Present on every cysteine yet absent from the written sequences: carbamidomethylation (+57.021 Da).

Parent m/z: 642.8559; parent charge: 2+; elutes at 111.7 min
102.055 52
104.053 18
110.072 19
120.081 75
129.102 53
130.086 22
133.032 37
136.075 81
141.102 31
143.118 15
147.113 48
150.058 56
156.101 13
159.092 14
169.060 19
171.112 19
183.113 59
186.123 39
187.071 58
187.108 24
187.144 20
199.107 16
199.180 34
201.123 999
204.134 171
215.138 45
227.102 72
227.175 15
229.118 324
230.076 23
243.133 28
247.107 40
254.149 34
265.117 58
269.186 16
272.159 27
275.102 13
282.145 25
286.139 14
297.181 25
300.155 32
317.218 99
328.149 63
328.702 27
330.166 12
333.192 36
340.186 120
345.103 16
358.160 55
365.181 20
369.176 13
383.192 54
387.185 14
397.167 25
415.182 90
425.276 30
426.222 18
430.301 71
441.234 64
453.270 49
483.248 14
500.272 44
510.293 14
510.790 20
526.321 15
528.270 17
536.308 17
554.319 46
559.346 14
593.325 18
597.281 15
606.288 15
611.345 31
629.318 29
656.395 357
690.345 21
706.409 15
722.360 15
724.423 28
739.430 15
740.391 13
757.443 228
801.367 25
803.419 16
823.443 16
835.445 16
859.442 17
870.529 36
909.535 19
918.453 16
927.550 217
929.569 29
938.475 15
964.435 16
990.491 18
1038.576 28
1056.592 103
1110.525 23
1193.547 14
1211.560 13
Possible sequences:
* DLEGLTPELIGK - very strong
Modified residues: none
Elemental formula: C57H97N13O20
Mass error: -0.0 ppm
Share of listed intensity explained: 76%
Backbone bonds with an ion: 10 of 11
Order not fixed by the main ion series: D1-L2
Assigned peaks: 102.055 [imm(E)], 129.102 [y1-H2O], 130.086 [y1-NH3], 143.118 [int(GL-CO)], 147.113 [y1], 169.060 [int(EG-H2O)], 171.112 [int(GL)], 186.123 [y2-H2O], 187.071 [int(EG)], 187.108 [y2-NH3], 187.144 [int(LT-CO)], 199.107 [int(TP)], 199.180 [int(LI-CO)], 201.123 [a2], 204.134 [y2], 215.138 [int(LT)], 227.102 [int(PE)], 227.175 [int(LI)], 229.118 [b2], 243.133 [int(LE)], 254.149 [int(GLT-H2O)], 272.159 [int(GLT)], 282.145 [int(LEG-H2O)], 300.155 [int(LEG)], 317.218 [y3], 328.149 [int(TPE)], 328.702 [y6++], 330.166 [a3], 340.186 [int(PEL)], 358.160 [b3], 387.185 [a4], 397.167 [b4-H2O], 415.182 [b4], 430.301 [y4], 441.234 [int(LTPE)], 453.270 [int(PELI)], 500.272 [a5], 510.293 [int(PELIG)], 528.270 [b5], 559.346 [y5], 629.318 [b6], 656.395 [y6], 739.430 [y7-H2O], 757.443 [y7], 870.529 [y8], 909.535 [y9-H2O], 927.550 [y9], 1038.576 [y10-H2O], 1056.592 [y10]

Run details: Peptides were produced with trypsin as the protease. The mass spectrometer used was Q Exactive HF, with HCD as the fragmentation method.